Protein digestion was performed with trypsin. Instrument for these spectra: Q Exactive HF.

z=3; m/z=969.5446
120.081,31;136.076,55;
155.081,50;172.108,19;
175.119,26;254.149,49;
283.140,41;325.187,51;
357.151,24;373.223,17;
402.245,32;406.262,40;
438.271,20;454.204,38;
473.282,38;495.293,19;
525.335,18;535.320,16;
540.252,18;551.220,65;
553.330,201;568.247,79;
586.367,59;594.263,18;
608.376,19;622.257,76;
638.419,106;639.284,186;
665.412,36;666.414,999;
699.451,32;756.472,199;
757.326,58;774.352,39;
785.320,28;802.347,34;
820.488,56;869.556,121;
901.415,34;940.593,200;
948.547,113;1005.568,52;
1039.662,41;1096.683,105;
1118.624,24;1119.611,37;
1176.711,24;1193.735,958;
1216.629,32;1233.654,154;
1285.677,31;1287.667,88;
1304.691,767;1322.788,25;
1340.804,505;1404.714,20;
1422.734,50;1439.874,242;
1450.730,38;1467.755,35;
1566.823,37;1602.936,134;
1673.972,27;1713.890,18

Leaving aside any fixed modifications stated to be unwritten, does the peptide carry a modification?
Yes; a TMTpro tag on the N-terminus.

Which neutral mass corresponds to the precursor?
2905.612 Da, from (m/z − 1.00728) × 3.

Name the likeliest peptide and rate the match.
1. [TMTpro]-TFIPGQGNNAYVFPGVALGIIAGGIR: 99%

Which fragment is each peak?
666.414 is b3; 1193.735 is y13; 1304.691 is b10; 1340.804 is y14; 1439.874 is y15; 553.330 is b2; 940.593 is y10; 756.472 is y8; 1233.654 is b9; 1602.936 is y16; 869.556 is y9; 948.547 is b6; 638.419 is a3; 1096.683 is y12; 1287.667 is b10-17; 568.247 is internal-PGQGNN; 586.367 is y6; 820.488 is b5; 136.076 is imm. Y; 1005.568 is b7; 325.187 is internal-PGVA; 155.081 is internal-PG; 254.149 is internal-PGV; 283.140 is internal-PGQ; 1039.662 is y11; 406.262 is b1; 473.282 is y5; 454.204 is internal-PGQGN; 1450.730 is b11-17; 1566.823 is b12; 1119.611 is b8; 1467.755 is b11; 699.451 is y7; 402.245 is y4; 1216.629 is b9-17; 120.081 is imm. F; 1673.972 is y17; 175.119 is y1; 1176.711 is y13-17; 357.151 is internal-GQGN; 438.271 is internal-PGVAL; 495.293 is internal-PGVALG; 1713.890 is b13; 525.335 is a2; 535.320 is b2-18

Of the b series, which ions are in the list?
b1, b2, b3, b5, b6, b7, b8, b9, b10, b11, b12 and b13.